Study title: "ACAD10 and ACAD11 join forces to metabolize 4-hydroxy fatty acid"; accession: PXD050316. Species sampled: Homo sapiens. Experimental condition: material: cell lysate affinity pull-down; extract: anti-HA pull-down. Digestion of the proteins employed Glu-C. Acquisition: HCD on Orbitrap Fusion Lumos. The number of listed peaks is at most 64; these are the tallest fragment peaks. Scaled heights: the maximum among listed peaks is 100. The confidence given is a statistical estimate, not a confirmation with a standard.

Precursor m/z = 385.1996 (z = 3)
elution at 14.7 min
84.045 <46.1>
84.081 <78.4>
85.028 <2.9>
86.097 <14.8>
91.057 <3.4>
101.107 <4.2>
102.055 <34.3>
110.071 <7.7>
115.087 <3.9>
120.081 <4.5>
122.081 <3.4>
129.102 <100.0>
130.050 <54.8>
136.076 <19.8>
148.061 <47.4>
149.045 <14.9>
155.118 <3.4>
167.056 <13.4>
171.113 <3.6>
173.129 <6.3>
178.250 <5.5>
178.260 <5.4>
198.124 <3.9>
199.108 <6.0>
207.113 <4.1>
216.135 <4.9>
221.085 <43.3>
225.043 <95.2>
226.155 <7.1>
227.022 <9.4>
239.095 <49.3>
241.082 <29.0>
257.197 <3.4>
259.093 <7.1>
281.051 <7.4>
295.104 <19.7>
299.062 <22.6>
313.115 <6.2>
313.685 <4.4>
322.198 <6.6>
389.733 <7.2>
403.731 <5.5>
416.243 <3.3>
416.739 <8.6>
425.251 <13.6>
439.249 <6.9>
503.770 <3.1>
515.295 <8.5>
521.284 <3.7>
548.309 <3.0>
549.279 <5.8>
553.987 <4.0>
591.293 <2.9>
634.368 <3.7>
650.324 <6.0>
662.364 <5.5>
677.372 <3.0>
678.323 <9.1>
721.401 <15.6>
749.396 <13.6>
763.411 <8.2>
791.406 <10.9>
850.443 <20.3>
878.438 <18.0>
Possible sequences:
- KSISARYAEE (99%)
Theoretical neutral mass: 1152.5775 Da; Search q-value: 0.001; Stretches of unproven order: K1-S2, I3-R6
Assignments:
- 84.045: immonium E-H2O
- 84.081: immonium K-NH3
- 86.097: immonium L/I
- 101.107: a(1)
- 102.055: immonium E
- 130.050: y(1)-H2O
- 136.076: immonium Y
- 148.061: y(1)
- 198.124: b(2)-H2O
- 199.108: b(2)-NH3
- 216.135: b(2)
- 259.093: y(2)-H2O
- 313.685: b(6)-NH3(2+)
- 322.198: b(6)(2+)
- 403.731: b(7)(2+)
- 439.249: b(8)(2+)
- 503.770: b(9)(2+)